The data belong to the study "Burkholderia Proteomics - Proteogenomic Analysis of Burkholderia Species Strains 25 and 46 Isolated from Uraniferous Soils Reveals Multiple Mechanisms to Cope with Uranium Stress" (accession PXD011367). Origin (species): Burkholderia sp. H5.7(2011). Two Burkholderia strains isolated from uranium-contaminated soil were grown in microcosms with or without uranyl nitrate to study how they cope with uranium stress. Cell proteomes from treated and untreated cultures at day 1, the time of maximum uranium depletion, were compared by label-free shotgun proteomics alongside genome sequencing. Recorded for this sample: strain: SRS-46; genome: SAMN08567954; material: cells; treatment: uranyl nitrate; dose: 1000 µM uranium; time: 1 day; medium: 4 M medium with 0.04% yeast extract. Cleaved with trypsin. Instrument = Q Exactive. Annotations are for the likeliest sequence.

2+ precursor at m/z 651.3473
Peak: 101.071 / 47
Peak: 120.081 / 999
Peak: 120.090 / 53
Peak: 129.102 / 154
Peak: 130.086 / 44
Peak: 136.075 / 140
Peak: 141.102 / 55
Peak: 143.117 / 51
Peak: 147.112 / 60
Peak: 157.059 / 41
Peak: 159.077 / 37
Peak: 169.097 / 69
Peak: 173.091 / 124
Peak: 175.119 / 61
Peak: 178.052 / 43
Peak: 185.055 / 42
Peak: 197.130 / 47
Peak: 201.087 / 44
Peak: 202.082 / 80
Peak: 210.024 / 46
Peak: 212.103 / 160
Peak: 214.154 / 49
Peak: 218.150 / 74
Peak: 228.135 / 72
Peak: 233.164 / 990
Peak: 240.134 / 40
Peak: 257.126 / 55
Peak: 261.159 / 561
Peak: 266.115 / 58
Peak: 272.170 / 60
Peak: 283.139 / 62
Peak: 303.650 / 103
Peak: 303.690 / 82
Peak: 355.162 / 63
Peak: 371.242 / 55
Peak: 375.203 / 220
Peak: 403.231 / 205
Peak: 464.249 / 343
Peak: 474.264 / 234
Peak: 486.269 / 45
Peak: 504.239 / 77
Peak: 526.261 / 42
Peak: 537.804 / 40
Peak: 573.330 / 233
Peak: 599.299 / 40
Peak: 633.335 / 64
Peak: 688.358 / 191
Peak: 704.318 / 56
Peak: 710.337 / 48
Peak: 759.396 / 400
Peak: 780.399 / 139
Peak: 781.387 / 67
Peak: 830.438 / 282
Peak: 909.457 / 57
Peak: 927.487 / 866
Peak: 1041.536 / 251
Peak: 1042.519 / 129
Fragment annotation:
- 147.11: y1
- 218.15: y2
- 403.23: y4
- 474.26: y5
- 573.33: y6
- 688.36: y7
- 759.40: y8
- 830.44: y9
- 927.49: y10
- 464.25: y10^2+
- 1041.54: y11
- 261.16: b2
- 375.20: b3
- 129.10: y1-H2O
- 130.09: y1-NH3
- 526.26: b5-NH3
- 233.16: a2
- 141.10: int PA-CO
- 169.10: int PA
- 212.10: int NP
- 228.14: int LN
- 240.13: int PAA
- 257.13: int AGQ
- 283.14: int NPA
- 355.16: int PAAD
- 101.07: immonium Q
- 120.08: immonium F
Suggested sequence: FLNPAADVAGQAK
P(correct): 99%
Competing matches: none
Intensity explained: 77%
Bonds covered: 10 of 12
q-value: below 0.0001
Neutral mass: 1300.680 Da
Residues whose order the peaks leave open: F1-L2, G10-Q11